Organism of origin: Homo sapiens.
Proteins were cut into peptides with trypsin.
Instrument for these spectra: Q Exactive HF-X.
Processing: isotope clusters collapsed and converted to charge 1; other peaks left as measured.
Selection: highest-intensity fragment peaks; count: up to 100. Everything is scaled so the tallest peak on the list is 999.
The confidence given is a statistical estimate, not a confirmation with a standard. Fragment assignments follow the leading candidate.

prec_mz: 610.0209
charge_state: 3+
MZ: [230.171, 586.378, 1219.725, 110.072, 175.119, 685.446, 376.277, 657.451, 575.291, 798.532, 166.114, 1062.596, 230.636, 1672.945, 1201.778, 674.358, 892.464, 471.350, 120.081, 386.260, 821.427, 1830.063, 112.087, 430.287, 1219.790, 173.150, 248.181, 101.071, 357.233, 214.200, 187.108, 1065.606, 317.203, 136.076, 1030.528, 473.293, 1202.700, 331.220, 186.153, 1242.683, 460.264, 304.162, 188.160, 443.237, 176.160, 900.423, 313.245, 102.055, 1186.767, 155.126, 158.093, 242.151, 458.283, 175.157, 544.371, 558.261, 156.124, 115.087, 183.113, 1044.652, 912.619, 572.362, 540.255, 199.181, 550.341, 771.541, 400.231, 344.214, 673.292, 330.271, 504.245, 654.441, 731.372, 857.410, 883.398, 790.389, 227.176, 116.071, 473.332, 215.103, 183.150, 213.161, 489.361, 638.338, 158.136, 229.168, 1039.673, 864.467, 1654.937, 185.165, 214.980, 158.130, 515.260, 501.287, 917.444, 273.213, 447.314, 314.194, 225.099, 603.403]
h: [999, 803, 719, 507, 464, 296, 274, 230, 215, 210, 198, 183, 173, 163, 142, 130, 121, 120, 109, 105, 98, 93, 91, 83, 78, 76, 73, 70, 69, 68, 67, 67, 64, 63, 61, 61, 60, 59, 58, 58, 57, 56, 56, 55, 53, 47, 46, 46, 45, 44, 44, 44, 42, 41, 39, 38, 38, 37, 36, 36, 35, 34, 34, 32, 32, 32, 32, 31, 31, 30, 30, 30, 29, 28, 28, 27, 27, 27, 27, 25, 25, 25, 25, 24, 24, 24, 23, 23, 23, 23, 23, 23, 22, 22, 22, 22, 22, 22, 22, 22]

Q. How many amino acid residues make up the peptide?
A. 13 amino acid residues.

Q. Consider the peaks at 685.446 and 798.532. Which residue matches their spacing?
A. The distance between the peaks is 113.086, which fits the residue mass of leucine or isoleucine (L/I), 113.084.

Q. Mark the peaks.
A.
m/z 101.071: Imm-Q
m/z 102.055: Imm-E
m/z 112.087: Imm-R-NH3
m/z 158.093: y1-NH3
m/z 166.114: y2^2+
m/z 175.119: y1
m/z 227.176: b2-H2O^2+
m/z 230.171: cleaved tag
m/z 230.636: y3^2+
m/z 314.194: y2-NH3
m/z 331.220: y2
m/z 443.237: y3-NH3
m/z 460.264: y3
m/z 471.350: b2
m/z 558.261: y4-NH3
m/z 572.362: internal K(tmt)DV
m/z 575.291: y4
m/z 586.378: b3
m/z 657.451: a4
m/z 673.292: y5-NH3
m/z 685.446: b4
m/z 798.532: b5
m/z 900.423: y7-NH3
m/z 917.444: y7
m/z 1030.528: y8
m/z 1039.673: b7
m/z 1242.683: y10

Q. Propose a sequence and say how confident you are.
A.
- LK(tmt)DVLLQVDDERR	99%